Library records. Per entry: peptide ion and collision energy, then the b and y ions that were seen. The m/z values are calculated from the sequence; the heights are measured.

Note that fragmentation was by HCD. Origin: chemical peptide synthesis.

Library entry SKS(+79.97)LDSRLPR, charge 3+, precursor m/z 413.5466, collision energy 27
175.119;30 [y1] 216.134;110 [b2]
272.172;20 [y2] 314.698;999 [y5^2]
372.212;30 [y6^2] 385.256;20 [y3]
428.754;100 [y7^2] 512.253;100 [y8^2]
611.244;60 [b5]

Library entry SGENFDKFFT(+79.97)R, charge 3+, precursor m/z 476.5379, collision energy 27
145.061;999 [b2] 175.119;270 [y1]
274.103;180 [b3] 325.639;90 [y4^2]
503.201;90 [y3] 577.755;190 [y8^2]
642.276;130 [y9^2] 650.270;190 [y4]
670.787;310 [y10^2] 778.365;100 [y5]

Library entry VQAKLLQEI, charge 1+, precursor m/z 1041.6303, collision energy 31
228.134;549 [b2] 299.171;509 [b3]
427.266;300 [b4] 540.350;999 [b5]
653.434;619 [b6] 743.466;200 [y6]
781.493;250 [b7] 814.503;220 [y7]
910.536;270 [b8] 942.562;60 [y8]

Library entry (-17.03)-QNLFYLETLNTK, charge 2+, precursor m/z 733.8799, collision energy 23
147.113;30 [y1] 226.082;20 [b2]
248.160;80 [y2] 339.166;689 [b3]
362.203;190 [y3] 475.287;100 [y4]
486.235;999 [b4] 491.266;30 [y8^2]
564.800;100 [y9^2] 576.335;350 [y5]
649.298;529 [b5] 705.378;719 [y6]
762.382;150 [b6] 818.462;989 [y7]
891.425;40 [b7] 981.525;919 [y8]
992.472;20 [b8] 1128.594;180 [y9]
1320.647;10 [b11]

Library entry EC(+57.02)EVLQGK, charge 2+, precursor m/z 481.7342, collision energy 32
147.113;160 [y1] 204.134;659 [y2]
290.081;180 [b2] 332.193;490 [y3]
417.213;90 [y7^2] 419.123;60 [b3]
445.277;999 [y4] 518.192;20 [b4]
544.345;539 [y5] 673.388;669 [y6]
833.419;90 [y7]

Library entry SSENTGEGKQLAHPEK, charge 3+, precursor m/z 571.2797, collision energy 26
147.113;20 [y1] 175.071;300 [b2]
304.114;40 [b3] 373.208;180 [y3]
411.727;10 [y7^2] 418.157;30 [b4]
504.285;90 [y9^2] 509.725;20 [b10^2]
510.267;60 [y4] 519.205;40 [b5]
566.267;80 [b11^2] 568.807;30 [y10^2]
581.304;90 [y5] 597.317;310 [y11^2]
647.841;260 [y12^2] 670.315;40 [b13^2]
694.388;60 [y6] 704.863;659 [y13^2]
769.384;999 [y14^2] 783.363;30 [b15^2]
812.900;270 [y15^2] 822.447;50 [y7]
1018.444;10 [b10]

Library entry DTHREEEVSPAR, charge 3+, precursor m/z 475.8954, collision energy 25
172.108;147 [y3^2] 175.119;242 [y1]
215.624;210 [y4^2] 217.082;147 [b2]
255.625;74 [b4^2] 320.146;105 [b5^2]
343.209;620 [y3] 384.667;410 [b6^2]
430.241;873 [y4] 449.188;978 [b7^2]
498.723;463 [b8^2] 529.309;389 [y5]
536.773;358 [y9^2] 542.239;221 [b9^2]
605.302;999 [y10^2] 658.352;200 [y6]
897.370;242 [b7]

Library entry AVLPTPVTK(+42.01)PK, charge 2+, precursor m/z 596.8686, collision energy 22
171.113;180 [b2] 244.166;20 [y2]
284.197;220 [b3] 356.224;40 [y6^2]
406.747;10 [y7^2] 455.274;999 [y8^2]
482.297;20 [b5] 511.816;579 [y9^2]
711.440;160 [y6] 812.488;30 [y7]
909.540;659 [y8] 949.572;10 [b9]
1022.624;50 [y9]

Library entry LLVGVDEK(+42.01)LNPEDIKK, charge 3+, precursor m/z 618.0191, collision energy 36
147.113;290 [y1] 227.175;789 [b2]
275.208;280 [y2] 365.211;40 [y6^2]
383.265;80 [b4] 388.292;210 [y3]
503.319;220 [y4] 563.827;30 [y9^2]
628.348;30 [y10^2] 632.361;100 [y5]
685.862;120 [y11^2] 729.414;999 [y6]
735.396;20 [y12^2] 763.907;170 [y13^2]
813.441;100 [y14^2] 843.457;559 [y7]
956.541;470 [y8] 1126.647;210 [y9]
1255.689;100 [y10] 1370.716;200 [y11]

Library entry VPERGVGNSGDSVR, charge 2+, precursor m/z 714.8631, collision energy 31
175.119;400 [y1] 274.187;60 [y2]
361.219;999 [y3] 482.272;120 [b4]
533.268;30 [y5] 534.757;50 [b11^2]
552.281;370 [y11^2] 578.273;100 [b12^2]
616.803;70 [y12^2] 620.300;50 [y6]
627.807;30 [b13^2] 638.362;40 [b6]
665.329;100 [y13^2] 695.383;30 [b7]
791.364;130 [y8] 809.426;30 [b8]
947.454;260 [y10] 1068.507;819 [b11]
1155.539;110 [b12]

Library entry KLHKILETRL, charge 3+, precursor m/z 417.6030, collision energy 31
132.102;30 [y1] 242.186;50 [b2]
254.174;20 [b4^2] 288.203;180 [y2]
310.716;70 [b5^2] 367.258;40 [b6^2]
379.245;260 [b3] 389.251;450 [y3]
436.782;50 [y7^2] 505.311;400 [y8^2]
507.340;100 [b4] 518.293;759 [y4]
561.853;120 [y9^2] 620.424;30 [b5]
631.377;999 [y5] 744.461;529 [y6]
872.556;410 [y7]

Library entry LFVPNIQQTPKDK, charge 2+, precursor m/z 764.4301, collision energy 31
147.113;60 [y1] 261.160;979 [b2]
262.140;50 [y2] 360.228;70 [b3]
487.287;250 [y4] 536.293;50 [y9^2]
584.820;839 [y10^2] 588.335;120 [y5]
634.354;180 [y11^2] 716.394;60 [y6]
844.452;110 [y7] 957.536;120 [y8]
1071.579;100 [y9] 1168.632;999 [y10]
1267.700;70 [y11]

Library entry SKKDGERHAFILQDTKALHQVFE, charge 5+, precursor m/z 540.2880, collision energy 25
148.060;999 [y1] 216.134;90 [b2]
230.132;10 [b4^2] 295.129;949 [y2]
337.177;50 [b9^3] 344.229;20 [b3]
386.200;280 [b10^3] 394.197;40 [y3]
401.214;20 [b7^2] 423.895;210 [b11^3]
459.256;90 [b4] 461.589;120 [b12^3]
469.744;130 [b8^2] 476.921;40 [y12^3]
486.269;20 [y8^2] 504.276;180 [b13^3]
522.256;50 [y4] 536.793;500 [y9^2]
542.618;809 [b14^3] 576.301;150 [b15^3]
578.797;949 [b10^2] 587.317;10 [y15^3]
594.306;110 [y10^2] 635.339;799 [b11^2]
642.678;30 [b17^3] 658.336;250 [y11^2]
659.315;60 [y5] 680.373;50 [b18^3]
691.881;270 [b12^2] 714.878;300 [y12^2]
726.059;539 [b19^3] 755.910;50 [b13^2]
768.745;180 [b20^3] 771.420;120 [y13^2]
801.768;100 [b21^3] 813.423;150 [b14^2]
843.436;40 [y7] 863.947;20 [b15^2]

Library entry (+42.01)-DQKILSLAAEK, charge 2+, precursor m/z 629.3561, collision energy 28
147.113;190 [y1] 276.155;170 [y2]
286.103;210 [b2] 347.193;200 [y3]
414.198;190 [b3] 418.230;170 [y4]
456.263;60 [b8^2] 486.808;230 [y9^2]
527.282;480 [b4] 531.314;110 [y5]
550.837;589 [y10^2] 618.346;509 [y6]
640.366;170 [b5] 727.398;50 [b6]
731.430;999 [y7] 840.483;40 [b7]
844.514;929 [y8] 911.520;30 [b8]
972.609;220 [y9] 982.557;30 [b9]
1111.599;50 [b10]